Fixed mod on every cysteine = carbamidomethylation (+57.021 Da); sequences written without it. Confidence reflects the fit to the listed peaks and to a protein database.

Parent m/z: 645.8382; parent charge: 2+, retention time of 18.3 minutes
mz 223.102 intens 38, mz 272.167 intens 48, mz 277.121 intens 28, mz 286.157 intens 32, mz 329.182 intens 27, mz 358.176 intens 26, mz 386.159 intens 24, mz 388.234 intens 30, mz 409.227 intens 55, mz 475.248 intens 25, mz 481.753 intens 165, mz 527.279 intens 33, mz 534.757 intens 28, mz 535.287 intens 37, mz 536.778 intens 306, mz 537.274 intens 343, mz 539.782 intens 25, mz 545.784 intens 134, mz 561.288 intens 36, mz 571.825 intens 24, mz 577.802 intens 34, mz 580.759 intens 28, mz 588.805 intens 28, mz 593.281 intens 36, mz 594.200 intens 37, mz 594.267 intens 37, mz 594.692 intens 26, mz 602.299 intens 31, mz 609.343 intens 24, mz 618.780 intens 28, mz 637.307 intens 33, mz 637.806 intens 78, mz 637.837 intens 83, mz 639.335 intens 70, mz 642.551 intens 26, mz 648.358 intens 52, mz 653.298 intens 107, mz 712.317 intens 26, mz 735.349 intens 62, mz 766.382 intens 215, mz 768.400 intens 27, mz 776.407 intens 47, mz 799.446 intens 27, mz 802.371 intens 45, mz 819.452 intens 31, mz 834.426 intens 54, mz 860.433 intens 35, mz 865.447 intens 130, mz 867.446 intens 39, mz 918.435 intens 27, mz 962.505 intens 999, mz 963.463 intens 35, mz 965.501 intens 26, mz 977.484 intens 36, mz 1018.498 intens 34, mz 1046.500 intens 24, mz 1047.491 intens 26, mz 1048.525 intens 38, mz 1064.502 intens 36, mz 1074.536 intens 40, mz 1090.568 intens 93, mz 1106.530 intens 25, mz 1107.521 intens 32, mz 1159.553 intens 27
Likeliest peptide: TVQPVLDEHPR [99%]
Mods: none
Theoretical neutral mass: 1289.6728 Da
Mass error: -8.5 ppm
Explained intensity: 59%
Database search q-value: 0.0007
Source protein: Dedicator of cytokinesis protein 2 (DOCK2, Q92608)
Position in protein: 1410-1420
Species: Homo sapiens
Termini: one end was not made by the enzyme
Identified fragments:
y2: 272.167
b3: 329.182
y3: 409.227
y8(2+): 481.753
y9-18(2+): 536.778
y9-17(2+): 537.274
y9(2+): 545.784
y5: 653.298
y6: 766.382
y7: 865.447
y8: 962.505
y9: 1090.568

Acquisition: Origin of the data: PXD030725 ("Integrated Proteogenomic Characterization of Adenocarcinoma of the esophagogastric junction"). Sample origin: Homo sapiens. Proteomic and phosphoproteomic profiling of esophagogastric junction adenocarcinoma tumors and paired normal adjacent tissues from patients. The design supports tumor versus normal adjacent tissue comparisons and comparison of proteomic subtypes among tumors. Sample conditions: material: esophagogastric junction tissue. Protease for the digest: trypsin. Spectrometer: autoflex.